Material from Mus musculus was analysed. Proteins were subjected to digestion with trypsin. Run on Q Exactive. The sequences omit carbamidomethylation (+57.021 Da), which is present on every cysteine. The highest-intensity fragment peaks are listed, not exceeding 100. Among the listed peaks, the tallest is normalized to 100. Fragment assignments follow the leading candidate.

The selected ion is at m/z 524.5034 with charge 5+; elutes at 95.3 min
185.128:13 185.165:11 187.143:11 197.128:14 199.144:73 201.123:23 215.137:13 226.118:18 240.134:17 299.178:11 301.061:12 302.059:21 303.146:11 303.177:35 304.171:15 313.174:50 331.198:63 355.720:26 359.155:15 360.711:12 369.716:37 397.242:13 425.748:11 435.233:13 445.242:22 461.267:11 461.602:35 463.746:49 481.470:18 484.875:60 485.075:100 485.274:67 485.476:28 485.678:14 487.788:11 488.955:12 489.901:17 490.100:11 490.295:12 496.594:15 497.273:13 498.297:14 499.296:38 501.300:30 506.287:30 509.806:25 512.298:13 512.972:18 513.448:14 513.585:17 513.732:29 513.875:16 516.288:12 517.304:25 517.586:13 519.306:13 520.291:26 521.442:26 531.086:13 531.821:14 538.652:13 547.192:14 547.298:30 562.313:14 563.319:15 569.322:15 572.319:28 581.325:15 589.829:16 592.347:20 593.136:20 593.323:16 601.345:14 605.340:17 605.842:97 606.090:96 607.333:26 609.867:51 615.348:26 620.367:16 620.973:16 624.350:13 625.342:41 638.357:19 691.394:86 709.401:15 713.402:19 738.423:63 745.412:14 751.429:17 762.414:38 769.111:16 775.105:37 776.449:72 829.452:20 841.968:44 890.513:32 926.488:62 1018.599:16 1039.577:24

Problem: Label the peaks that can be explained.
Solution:
y(3) +PSK: 331.198
y(4) +N: 445.242
y(6) +GL: 615.348
y(7) +F: 762.414
y(8) +K: 890.513
y(9) +K: 1018.599
y(9)++: 509.806
y(11)++ +SI: 609.867
y(12)++ +Y: 691.394
y(12)+++: 461.267
y(14)++ +GI: 776.449
y(15)++ +M: 841.968
y(21)+++: 775.105
y(22)^5 +P: 484.875
b(2) +VV: 199.144
y(9)-NH3++: 501.300
y(11)-NH3++: 601.345
b(6)-H2O++: 303.177
internal-PGNRVT: 625.342
y(22)^5 isotope: 485.075
y(22)^5 2nd isotope: 485.274
y(22)^5 3rd isotope: 485.476

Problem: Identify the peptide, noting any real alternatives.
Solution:
#1 VVPGNRVTIMGIYSIKKFGLNPSK (prob. 99%)